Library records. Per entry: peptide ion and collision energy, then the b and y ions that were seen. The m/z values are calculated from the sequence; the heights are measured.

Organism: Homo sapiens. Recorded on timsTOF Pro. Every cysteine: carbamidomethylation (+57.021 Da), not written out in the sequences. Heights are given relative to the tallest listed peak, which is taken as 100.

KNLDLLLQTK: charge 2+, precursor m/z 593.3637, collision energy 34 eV
1057.625:13 = y9
1039.615:23 = b9
943.582:24 = y8
938.567:32 = b8
830.498:16 = y7
810.508:22 = b7
715.471:12 = y6
697.424:15 = b6
602.387:16 = y5
584.340:30 = b5
489.303:25 = y4
471.256:24 = b4
376.219:100 = y3
356.229:30 = b3
248.160:3 = y2
243.145:18 = b2

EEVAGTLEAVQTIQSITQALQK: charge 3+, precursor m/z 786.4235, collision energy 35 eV
1358.764:43 = y12
1230.705:40 = y11
1228.606:26 = b12
1129.658:26 = y10
1127.558:14 = b11
1016.573:51 = y9
999.499:33 = b10
900.431:10 = b9
888.515:48 = y8
886.002:53 = y16++
829.460:42 = y15++
829.394:22 = b8
801.483:19 = y7
700.351:59 = b7
688.399:100 = y6
587.351:29 = y5
587.267:50 = b6
508.790:54 = y9++
459.293:31 = y4
429.198:29 = b4
388.255:64 = y3
358.161:42 = b3
259.092:42 = b2

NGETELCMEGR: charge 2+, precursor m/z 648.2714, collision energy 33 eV
1181.493:10 = y10
995.428:54 = y8
894.381:56 = y7
804.319:43 = b7
765.338:68 = y6
652.254:100 = y5
531.205:34 = b5
492.223:86 = y4
361.183:45 = y3
301.114:65 = b3

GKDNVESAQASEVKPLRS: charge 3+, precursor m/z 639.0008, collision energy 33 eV
1272.691:62 = y12
1216.544:29 = b12
1185.659:23 = y11
1000.469:40 = b10
986.563:74 = y9
929.432:36 = b9
915.526:15 = y8
865.439:52 = y16++
828.494:29 = y7
807.926:74 = y15++
801.374:40 = b8
750.904:70 = y14++
701.370:77 = y13++
699.451:62 = y6
643.305:53 = b6
636.849:83 = y12++
600.383:55 = y5
593.333:57 = y11++
557.814:71 = y10++
544.254:40 = b11++
514.262:37 = b5
500.738:70 = b10++
472.288:59 = y4
465.220:60 = b9++
415.194:100 = b4
414.751:89 = y7++
301.151:44 = b3

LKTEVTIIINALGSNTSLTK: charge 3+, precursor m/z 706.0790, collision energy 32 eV
1309.809:38 = b12
1218.669:24 = y12
1196.725:36 = b11
1105.585:52 = y11
1011.645:67 = b9
991.542:32 = y10
985.562:53 = b19++
920.505:53 = y9
898.561:25 = b8
878.496:44 = b17++
822.980:50 = y16++
807.421:100 = y8
785.477:69 = b7
750.399:30 = y7
672.393:39 = b6
663.367:35 = y6
598.866:42 = b11++
571.345:57 = b5
563.348:70 = b10++
553.296:55 = y11++
549.324:65 = y5
472.277:54 = b4
449.784:62 = b8++
448.277:56 = y4

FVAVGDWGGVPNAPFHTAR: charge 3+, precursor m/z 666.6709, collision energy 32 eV
1581.756:22 = y15
1223.628:9 = y12
1109.585:20 = y10
1010.517:45 = y9
925.968:43 = y18++
913.464:13 = y8
876.928:40 = b17++
876.434:48 = y17++
791.381:49 = y15++
728.384:33 = y6
705.357:37 = y13++
612.318:56 = y12++
589.298:18 = b6
583.807:43 = y11++
555.296:38 = y10++
505.762:100 = y9++
484.263:47 = y4
457.236:42 = y8++
417.250:24 = b4
364.696:53 = y6++
347.204:18 = y3
318.181:36 = b3

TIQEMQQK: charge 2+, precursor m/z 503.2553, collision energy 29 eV
904.456:17 = y7
791.372:100 = y6
663.313:75 = y5
603.281:11 = b5
534.270:47 = y4
472.240:32 = b4
403.230:18 = y3
343.198:23 = b3
275.171:42 = y2

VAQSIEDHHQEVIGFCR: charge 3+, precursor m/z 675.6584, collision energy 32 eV
1282.611:40 = y10
1145.533:17 = b10
1017.475:50 = b9
1008.493:45 = y8
963.450:32 = y16++
927.931:50 = y15++
880.435:60 = y7
880.416:100 = b8
863.902:66 = y14++
820.386:12 = y13++
763.844:56 = y12++
751.392:49 = y6
699.323:73 = y11++
687.326:58 = b12++
652.324:57 = y5
641.809:50 = y10++
637.792:62 = b11++
573.270:60 = b10++
539.240:39 = y4
482.218:41 = y3
299.171:44 = b3

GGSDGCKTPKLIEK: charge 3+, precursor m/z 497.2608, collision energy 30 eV
1101.536:53 = b11
988.452:56 = b10
763.304:50 = b8
727.471:11 = y6
607.814:66 = b12++
551.271:53 = b11++
502.324:100 = y4
494.729:83 = b10++
389.239:45 = y3
276.155:50 = y2

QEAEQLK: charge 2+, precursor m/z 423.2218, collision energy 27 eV
717.378:27 = y6
588.335:65 = y5
586.247:53 = b5
517.298:40 = y4
458.188:37 = b4
388.255:100 = y3
329.146:39 = b3
260.197:52 = y2
258.108:18 = b2

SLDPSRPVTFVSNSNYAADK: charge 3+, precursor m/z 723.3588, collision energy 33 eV
1215.564:11 = y11
1199.642:22 = b11
1100.573:41 = b10
1068.496:56 = y10
984.477:60 = y18++
969.427:100 = y9
953.505:40 = b9
926.963:52 = y17++
918.450:44 = b17++
882.395:37 = y8
852.457:30 = b8
768.352:44 = y7
756.870:59 = y14++
753.389:50 = b7
681.320:60 = y6
656.336:56 = b6
643.841:55 = b12++
608.286:41 = y11++
567.277:51 = y5
550.790:71 = b10++
404.214:50 = y4
333.177:52 = y3
316.150:49 = b3
262.140:52 = y2